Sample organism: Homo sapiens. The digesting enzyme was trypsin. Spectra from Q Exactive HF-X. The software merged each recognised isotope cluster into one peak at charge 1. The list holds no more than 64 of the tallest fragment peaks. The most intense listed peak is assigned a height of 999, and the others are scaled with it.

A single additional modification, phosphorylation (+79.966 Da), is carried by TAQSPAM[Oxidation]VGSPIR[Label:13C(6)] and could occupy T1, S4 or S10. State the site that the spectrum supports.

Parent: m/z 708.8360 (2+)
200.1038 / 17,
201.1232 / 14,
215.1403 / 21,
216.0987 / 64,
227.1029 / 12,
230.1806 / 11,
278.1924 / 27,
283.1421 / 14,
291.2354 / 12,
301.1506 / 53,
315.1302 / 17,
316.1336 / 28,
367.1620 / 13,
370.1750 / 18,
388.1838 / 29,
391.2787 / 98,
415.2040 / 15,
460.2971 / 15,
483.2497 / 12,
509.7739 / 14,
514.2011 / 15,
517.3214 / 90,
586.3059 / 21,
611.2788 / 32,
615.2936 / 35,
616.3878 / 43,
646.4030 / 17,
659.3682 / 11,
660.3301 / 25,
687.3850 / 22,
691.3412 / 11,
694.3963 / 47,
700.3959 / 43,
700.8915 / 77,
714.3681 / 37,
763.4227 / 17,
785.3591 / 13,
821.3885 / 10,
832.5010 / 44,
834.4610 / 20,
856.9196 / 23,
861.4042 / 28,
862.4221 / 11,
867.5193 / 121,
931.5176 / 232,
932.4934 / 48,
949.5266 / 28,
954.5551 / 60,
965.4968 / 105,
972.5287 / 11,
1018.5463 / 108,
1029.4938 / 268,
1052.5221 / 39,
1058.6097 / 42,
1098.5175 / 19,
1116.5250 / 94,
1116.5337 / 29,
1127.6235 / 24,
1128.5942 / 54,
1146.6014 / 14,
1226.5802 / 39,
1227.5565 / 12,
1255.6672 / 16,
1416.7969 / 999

The site that agrees with y5 at 615.2936, y6 at 714.3681 and y9 at 1029.4938 is S10 and not S4. S10, not T1, is consistent with b3 at 301.1506, y9 at 1029.4938 and y10 at 1116.5250. The modification is assigned to S10: TAQSPAM[Oxidation]VGS[Phospho]PIR[Label:13C(6)].

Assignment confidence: very high, 99%
Assigned peaks: 391.28: y3 +PIR[Label:13C(6)], 615.29: y5 +GS[Phospho], 714.37: y6 +V, 861.40: y7 +M[Oxidation], 1029.49: y9 +PA, 1116.53: y10 +S, 301.15: b3 +TAQ, 388.18: b4 +S, 460.30: y4-H3PO4, 517.32: y5-H3PO4, 616.39: y6-H3PO4, 763.42: y7-H3PO4, 834.46: y8-H3PO4, 931.52: y9-H3PO4, 965.50: y9-CH4SO, 1018.55: y10-H3PO4, 1052.52: y10-CH4SO, 1098.52: y10-H2O, 509.77: y10-H3PO4^2+, 1146.60: y11-H3PO4, 1226.58: y11-H2O, 1227.56: y11-NH3, 283.14: b3-H2O, 370.18: b4-H2O, 785.36: b8-NH3, 316.13: int(PAM[Oxidation]), 415.20: int(PAM[Oxidation]V), 862.42: y7 iso1